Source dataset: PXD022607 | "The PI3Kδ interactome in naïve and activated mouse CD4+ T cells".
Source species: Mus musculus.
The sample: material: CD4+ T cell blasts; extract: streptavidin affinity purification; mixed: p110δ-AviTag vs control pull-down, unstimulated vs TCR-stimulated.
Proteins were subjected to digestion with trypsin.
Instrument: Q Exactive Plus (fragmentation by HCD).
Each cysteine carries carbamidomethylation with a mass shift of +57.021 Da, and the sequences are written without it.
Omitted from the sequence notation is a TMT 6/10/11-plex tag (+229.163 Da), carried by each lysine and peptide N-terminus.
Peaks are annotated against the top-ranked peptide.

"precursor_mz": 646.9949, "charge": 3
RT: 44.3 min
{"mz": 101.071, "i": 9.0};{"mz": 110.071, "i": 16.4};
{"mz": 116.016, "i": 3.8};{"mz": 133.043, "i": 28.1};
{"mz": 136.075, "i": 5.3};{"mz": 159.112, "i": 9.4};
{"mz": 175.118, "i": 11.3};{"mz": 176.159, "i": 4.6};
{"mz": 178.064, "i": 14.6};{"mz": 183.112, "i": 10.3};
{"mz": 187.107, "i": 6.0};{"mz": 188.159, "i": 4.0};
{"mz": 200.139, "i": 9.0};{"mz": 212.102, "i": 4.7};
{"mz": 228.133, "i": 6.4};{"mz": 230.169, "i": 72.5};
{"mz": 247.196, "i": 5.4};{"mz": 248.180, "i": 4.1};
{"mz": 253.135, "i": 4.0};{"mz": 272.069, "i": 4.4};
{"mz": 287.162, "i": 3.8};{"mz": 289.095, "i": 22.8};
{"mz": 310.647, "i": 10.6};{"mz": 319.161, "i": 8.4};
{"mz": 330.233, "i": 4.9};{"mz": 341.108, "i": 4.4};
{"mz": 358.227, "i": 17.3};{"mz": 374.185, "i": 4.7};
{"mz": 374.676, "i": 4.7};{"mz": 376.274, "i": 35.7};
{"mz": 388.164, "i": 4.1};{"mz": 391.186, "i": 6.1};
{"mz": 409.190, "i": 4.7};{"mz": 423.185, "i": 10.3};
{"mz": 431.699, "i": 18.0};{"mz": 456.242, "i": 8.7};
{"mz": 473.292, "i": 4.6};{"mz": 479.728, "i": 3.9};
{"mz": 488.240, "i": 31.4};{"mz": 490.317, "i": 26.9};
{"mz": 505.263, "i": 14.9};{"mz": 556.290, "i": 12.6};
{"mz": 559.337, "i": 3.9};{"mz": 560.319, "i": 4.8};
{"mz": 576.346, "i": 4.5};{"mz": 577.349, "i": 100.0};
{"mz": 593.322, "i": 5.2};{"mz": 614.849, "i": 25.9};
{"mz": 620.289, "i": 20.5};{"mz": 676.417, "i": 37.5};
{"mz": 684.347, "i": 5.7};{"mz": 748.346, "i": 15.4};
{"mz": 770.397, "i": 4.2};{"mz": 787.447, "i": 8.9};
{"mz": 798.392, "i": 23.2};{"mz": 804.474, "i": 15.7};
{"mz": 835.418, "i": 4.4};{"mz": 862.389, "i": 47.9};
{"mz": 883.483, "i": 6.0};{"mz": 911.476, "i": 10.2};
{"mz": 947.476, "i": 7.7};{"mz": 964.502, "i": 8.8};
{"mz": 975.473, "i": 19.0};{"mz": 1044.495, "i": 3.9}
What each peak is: 376.27 y1; 490.32 y2; 577.35 y3; 676.42 y4; 804.47 y5; 964.50 y6; 358.23 b1; 505.26 b2; 620.29 b3; 748.35 b4; 862.39 b5; 975.47 b6; 473.29 y2-NH3; 559.34 y3-H2O; 560.32 y3-NH3; 787.45 y5-NH3; 947.48 y6-NH3; 488.24 b2-NH3; 556.29 b3-CH4SO; 684.35 b4-CH4SO; 798.39 b5-CH4SO; 911.48 b6-CH4SO; 330.23 a1; 159.11 VS-CO internal; 187.11 VS internal; 200.14 NL-CO internal; 228.13 NL internal; 289.10 CQ internal; 388.16 NLC internal; 101.07 imm. Q; 133.04 imm. C(cam); 230.17 tag ion
Candidate peptides:
1. QM[+15.9949]DQNLCQVSNK | high
Mods: oxidation on M2 | Precursor error: -3.9 ppm | Matched intensity: 73% | Bond coverage: 11 of 11 | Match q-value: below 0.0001 | Protein: A-kinase anchor protein 13 (Akap13, E9Q394) | Location: 2643-2654 | Organism: Mus musculus | Neutral mass: 1937.963 Da